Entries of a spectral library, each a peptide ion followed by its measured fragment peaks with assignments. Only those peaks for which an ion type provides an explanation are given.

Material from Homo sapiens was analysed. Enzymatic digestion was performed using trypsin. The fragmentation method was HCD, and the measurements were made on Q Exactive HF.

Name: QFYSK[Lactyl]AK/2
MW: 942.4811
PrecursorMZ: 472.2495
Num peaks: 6
218.151 38 y2
248.140 34 a2
418.267 26 y3
463.242 86 precursor-H2O 2+
505.299 100 y4
668.370 40 y5
Match confidence: 90%